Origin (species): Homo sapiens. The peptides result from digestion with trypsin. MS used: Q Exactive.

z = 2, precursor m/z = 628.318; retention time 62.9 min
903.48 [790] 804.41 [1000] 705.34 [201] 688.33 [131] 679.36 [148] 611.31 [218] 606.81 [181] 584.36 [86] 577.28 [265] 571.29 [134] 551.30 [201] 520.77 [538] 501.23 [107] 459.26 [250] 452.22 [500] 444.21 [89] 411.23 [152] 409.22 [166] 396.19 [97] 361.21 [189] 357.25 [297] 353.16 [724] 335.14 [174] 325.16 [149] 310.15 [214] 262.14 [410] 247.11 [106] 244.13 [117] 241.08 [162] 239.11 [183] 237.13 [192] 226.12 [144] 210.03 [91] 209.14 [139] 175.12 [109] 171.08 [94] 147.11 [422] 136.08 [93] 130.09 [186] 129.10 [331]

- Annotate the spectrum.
  y1 +K (147.11); y2 +D (262.14); y3 +V (361.21); y5 +SE (577.28); y6 +Q (705.34); y7 +V (804.41); y8 +V (903.48); y9 2+ +H (520.77); y10 2+ +T (571.29); b3 +[Carbamyl]-ATH (353.16); b4 +V (452.22); b5 +V (551.30); b6 +Q (679.36); y1-H2O (129.10); y1-NH3 (130.09); y2-H2O (244.13); b3-H2O (335.14); a3 (325.16); internal-HV-CO (209.14); internal-HV (237.13); internal-TH (239.11)

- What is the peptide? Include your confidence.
  [Carbamyl]-ATHVVQSEVDK 90%

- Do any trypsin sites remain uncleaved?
  None.

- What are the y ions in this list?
  y1, y2, y3, y5, y6, y7, y8, y9 and y10.